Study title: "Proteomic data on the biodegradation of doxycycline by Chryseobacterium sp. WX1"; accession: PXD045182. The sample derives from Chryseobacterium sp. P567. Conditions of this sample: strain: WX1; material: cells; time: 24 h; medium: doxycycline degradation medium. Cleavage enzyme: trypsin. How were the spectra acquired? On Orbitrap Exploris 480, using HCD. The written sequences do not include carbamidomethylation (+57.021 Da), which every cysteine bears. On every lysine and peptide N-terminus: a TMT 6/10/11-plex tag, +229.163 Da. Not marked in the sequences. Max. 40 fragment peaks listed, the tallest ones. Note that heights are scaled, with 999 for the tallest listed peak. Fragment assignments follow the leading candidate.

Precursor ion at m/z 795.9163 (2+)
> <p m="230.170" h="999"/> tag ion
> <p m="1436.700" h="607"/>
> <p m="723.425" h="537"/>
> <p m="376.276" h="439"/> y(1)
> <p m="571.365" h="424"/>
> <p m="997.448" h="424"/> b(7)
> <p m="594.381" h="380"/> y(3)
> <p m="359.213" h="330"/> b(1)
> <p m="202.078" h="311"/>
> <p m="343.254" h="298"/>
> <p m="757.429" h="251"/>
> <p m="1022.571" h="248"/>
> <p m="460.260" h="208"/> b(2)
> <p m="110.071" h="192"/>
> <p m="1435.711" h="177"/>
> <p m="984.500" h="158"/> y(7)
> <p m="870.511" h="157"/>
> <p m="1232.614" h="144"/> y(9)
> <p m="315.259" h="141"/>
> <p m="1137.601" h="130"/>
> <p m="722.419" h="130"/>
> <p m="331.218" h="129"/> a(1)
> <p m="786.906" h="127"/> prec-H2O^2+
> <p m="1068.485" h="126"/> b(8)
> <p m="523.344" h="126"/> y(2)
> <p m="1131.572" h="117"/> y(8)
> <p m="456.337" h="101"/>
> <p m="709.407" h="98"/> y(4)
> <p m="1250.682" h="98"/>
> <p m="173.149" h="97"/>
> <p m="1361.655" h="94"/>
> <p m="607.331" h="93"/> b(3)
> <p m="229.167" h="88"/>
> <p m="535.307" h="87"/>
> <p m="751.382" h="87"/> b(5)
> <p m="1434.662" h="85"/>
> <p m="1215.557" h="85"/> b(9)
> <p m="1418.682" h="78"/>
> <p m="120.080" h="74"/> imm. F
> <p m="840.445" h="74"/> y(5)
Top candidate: ETFGSMDAFK
Confidence: confident
Molecular formula: C66[13C]8H113N13[15N]2O21S
Theoretical neutral mass: 1589.8165 Da
Intensity explained: 49%
Specificity: one end was not made by the enzyme
Order not fixed by the main ion series: G4-S5